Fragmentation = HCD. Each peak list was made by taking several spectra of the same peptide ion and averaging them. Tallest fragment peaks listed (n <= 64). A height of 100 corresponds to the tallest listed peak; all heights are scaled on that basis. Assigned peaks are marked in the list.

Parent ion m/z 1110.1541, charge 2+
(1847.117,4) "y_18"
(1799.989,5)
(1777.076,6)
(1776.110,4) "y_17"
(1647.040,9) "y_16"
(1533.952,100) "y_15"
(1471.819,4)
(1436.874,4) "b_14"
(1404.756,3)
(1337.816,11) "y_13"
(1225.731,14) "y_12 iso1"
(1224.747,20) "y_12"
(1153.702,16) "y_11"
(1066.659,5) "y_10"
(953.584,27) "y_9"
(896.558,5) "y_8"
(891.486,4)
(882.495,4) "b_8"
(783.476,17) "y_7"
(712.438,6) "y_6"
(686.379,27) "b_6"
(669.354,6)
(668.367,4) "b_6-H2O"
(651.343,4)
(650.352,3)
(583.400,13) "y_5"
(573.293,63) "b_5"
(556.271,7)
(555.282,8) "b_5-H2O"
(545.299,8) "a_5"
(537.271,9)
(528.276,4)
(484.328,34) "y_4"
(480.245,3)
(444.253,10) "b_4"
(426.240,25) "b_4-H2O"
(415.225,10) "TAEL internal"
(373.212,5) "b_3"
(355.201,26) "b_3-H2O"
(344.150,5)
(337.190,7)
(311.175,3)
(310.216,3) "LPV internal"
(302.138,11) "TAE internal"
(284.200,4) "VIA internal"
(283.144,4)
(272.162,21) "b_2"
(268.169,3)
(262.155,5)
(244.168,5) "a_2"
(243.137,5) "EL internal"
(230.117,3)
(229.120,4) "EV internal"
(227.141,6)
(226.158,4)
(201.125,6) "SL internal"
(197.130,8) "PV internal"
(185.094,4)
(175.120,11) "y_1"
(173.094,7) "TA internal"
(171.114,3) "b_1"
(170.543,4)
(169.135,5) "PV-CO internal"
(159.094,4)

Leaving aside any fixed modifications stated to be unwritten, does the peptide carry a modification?
Yes, record carbamidomethylation on the N-terminus.

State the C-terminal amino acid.
Arginine, written R.

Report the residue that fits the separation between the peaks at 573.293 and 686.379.
A difference of 113.086 is observed; it matches leucine or isoleucine (L/I), residue mass 113.084.

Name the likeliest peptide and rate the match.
{"[Carbamidomethyl]-LTTAELPVIASLGIAEVPVIR": "high"}